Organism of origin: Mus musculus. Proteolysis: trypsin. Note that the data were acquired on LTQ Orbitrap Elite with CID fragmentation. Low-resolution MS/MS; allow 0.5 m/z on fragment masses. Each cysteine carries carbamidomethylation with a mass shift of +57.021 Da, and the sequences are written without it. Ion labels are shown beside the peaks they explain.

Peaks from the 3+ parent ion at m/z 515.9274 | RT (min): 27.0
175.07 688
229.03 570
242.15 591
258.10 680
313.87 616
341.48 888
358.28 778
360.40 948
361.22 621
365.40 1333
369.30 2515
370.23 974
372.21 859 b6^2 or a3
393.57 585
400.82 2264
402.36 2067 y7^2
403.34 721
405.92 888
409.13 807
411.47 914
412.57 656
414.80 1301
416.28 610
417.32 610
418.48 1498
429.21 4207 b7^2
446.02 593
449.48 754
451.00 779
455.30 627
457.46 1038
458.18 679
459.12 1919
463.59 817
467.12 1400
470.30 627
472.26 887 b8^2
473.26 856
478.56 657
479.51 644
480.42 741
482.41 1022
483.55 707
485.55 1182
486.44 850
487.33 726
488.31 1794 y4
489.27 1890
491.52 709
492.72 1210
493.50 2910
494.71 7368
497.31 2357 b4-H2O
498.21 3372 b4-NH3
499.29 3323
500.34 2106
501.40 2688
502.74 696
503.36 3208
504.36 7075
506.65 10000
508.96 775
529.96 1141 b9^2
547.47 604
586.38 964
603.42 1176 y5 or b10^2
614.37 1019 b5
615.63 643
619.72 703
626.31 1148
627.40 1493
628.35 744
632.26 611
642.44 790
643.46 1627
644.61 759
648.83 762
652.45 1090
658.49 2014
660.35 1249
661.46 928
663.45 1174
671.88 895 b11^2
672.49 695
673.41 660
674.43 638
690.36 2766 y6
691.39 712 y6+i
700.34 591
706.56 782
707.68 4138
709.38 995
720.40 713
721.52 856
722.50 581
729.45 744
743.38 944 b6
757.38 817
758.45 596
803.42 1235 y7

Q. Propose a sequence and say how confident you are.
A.
#1 RKDDVELSDFHGK, probability 99%